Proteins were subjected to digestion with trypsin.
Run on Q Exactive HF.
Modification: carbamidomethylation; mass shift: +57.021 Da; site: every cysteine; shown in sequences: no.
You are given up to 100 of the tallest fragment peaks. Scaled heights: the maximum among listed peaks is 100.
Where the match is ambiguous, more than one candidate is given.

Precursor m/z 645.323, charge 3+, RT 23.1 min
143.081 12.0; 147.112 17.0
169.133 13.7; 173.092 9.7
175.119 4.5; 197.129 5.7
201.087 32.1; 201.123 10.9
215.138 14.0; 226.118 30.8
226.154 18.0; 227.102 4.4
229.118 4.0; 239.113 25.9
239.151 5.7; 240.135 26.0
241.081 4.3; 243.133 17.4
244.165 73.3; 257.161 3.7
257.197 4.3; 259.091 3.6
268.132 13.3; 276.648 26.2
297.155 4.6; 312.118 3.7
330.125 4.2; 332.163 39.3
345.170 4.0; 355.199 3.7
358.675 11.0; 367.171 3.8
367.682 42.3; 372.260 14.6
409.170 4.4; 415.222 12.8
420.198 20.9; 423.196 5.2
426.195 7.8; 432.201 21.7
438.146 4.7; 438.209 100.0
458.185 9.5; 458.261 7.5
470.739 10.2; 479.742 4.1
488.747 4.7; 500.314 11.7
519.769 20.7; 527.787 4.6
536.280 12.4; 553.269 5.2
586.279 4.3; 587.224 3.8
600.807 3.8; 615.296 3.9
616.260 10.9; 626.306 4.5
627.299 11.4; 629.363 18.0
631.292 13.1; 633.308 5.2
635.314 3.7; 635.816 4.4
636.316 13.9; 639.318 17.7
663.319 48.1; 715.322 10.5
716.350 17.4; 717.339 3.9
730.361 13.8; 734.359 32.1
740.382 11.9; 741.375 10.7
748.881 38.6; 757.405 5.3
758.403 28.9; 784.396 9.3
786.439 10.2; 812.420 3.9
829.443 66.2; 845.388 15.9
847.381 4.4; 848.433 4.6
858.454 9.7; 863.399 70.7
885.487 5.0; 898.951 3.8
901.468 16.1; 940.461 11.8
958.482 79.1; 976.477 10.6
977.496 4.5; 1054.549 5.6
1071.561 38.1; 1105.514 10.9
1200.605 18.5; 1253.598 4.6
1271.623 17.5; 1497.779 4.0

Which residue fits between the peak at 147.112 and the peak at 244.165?
The residue matching the gap of 97.053 is proline (P), residue mass 97.053.

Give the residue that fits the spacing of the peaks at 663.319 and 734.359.
With a residue mass of 71.037, alanine (A) matches the gap of 71.040.

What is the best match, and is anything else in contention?
HTGAAPQAELEAEEQKPK
Estimated probability: 99%

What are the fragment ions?
143.08 [internal AA]; 147.11 [y1]; 173.09 [internal AE-CO]; 201.09 [internal AE]; 215.14 [internal EL-CO]; 226.12 [internal PQ]; 226.15 [y2-H2O]; 239.11 [b2]; 240.14 [internal AAP]; 241.08 [internal EE-H2O]; 243.13 [internal EL]; 244.17 [y2]; 257.16 [internal QK]; 259.09 [internal EE]; 268.13 [b6++]; 297.16 [internal APQ]; 332.16 [b7++]; 358.68 [b8-H2O++]; 367.17 [b4]; 367.68 [b8++]; 372.26 [y3]; 415.22 [y7++]; 420.20 [b5-H2O]; 423.20 [b9-H2O++]; 426.20 [internal PQAE]; 432.20 [b9++]; 438.21 [b5]; 458.19 [internal AEEQ]; 470.74 [y8-H2O++]; 479.74 [y8++]; 488.75 [b10++]; 500.31 [y4]; 536.28 [y9++]; 553.27 [b11++]; 600.81 [y10++]; 629.36 [y5]; 636.32 [y11++]; 639.32 [prec-H2O+++]; 663.32 [b7]; 716.35 [b8-H2O]; 717.34 [b8-NH3]; 734.36 [b8]; 740.38 [y6-H2O]; 741.38 [y6-NH3]; 748.88 [y13++]; 758.40 [y6]; 784.40 [y14++]; 812.42 [y7-NH3]; 829.44 [y7]; 845.39 [b9-H2O]; 848.43 [y16++]; 863.40 [b9]; 898.95 [y17++]; 940.46 [y8-H2O]; 958.48 [y8]; 976.48 [b10]; 1054.55 [y9-NH3]; 1071.56 [y9]; 1105.51 [b11]; 1200.61 [y10]; 1271.62 [y11]